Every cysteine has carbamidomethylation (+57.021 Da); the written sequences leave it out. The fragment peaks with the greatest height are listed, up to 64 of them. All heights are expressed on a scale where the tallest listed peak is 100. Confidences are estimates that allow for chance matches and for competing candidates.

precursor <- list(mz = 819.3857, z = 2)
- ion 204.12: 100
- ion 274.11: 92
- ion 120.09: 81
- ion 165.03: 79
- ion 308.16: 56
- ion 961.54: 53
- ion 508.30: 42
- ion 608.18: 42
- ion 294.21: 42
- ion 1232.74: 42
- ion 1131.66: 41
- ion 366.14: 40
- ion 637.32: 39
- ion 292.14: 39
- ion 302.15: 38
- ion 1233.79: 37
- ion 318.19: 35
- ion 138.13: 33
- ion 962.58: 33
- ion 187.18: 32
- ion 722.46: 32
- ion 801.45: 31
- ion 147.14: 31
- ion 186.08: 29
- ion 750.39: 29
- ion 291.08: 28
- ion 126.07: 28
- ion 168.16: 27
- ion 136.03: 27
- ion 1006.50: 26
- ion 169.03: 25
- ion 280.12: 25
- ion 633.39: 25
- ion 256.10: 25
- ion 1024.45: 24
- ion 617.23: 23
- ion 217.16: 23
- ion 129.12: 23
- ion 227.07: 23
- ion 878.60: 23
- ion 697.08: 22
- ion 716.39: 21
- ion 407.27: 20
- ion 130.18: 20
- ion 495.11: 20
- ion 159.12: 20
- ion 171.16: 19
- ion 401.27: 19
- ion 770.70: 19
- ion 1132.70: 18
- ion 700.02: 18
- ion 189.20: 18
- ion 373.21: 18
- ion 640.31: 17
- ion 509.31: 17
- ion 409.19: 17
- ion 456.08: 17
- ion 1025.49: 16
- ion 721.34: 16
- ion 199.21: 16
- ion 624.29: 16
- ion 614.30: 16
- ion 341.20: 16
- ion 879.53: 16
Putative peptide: FCTGLT(+79.97)QIETLFK (98%)
Chemical formula: C71H113N16O24PS | Error: -0.2 ppm | Bonds covered: 9 of 12 | Source protein: Creatine kinase B-type (CKB, P12277) | Location: 253-265 | Protein's organism: Homo sapiens | Measured neutral mass: 1636.757 Da | Order not shown by the fragments: F1-C2, G4-T6
Labelled peaks:
129.12 y1-H2O
147.14 y1
280.12 a2
294.21 y2
308.16 b2
407.27 y3
409.19 b3
508.30 y4
509.31 y4 iso1
637.32 y5
697.08 y12-H3PO4(2+)
750.39 y6
770.70 prec-H3PO4(2+)
878.60 y7
879.53 y7 iso1
961.54 y8-H3PO4
962.58 y8-H3PO4 iso1
1131.66 y10-H3PO4
1132.70 y10-H3PO4 iso1
1232.74 y11-H3PO4
1233.79 y11-H3PO4 iso1

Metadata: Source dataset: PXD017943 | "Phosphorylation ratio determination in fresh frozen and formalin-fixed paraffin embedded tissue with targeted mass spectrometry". Material from Homo sapiens was analysed. Spectra were acquired on Orbitrap Fusion Lumos. MS2 resolution: low (0.5 m/z tolerance).